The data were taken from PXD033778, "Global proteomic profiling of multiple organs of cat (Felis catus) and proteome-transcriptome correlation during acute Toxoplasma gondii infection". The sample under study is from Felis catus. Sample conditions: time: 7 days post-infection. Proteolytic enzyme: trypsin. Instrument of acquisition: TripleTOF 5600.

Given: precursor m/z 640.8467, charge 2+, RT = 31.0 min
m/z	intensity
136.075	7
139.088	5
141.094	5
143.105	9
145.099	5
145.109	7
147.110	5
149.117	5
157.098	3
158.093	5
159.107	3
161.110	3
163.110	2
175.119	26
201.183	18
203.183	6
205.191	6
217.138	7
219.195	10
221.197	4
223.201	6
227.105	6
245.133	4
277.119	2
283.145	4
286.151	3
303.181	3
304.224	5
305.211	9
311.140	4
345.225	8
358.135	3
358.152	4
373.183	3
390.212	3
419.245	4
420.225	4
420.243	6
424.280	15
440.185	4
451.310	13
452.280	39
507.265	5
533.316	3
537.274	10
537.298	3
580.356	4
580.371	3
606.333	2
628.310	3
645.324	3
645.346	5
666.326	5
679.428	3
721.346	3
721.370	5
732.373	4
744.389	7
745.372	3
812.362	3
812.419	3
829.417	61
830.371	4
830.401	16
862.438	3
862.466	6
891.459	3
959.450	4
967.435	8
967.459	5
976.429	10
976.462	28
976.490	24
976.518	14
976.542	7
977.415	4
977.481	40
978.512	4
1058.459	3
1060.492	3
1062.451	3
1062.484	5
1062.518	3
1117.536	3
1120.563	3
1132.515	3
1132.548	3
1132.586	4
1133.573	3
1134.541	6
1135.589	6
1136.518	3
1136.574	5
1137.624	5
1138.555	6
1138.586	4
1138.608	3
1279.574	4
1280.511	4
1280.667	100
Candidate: [+304.2054]-FPSPEMIR
Probability correct: 0.90
Mods: an iTRAQ 8-plex tag on the N-terminus; Formula: C51[13C]7H93N14[15N]O15S; Calculated mass: 1279.6901 Da; Intensity explained: 21%; Bonds covered: 5 of 7; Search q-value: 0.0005; Neutral mass: 1279.679 Da
Ion assignments:
| m/z | ion |
|---|---|
| 158.09 | y1-17 |
| 175.12 | y1 |
| 419.25 | y3 |
| 424.28 | a1 |
| 452.28 | b1 |
| 628.31 | y5-17 |
| 645.35 | y5 |
| 732.37 | y6 |
| 829.42 | y7 |
| 862.47 | b5 |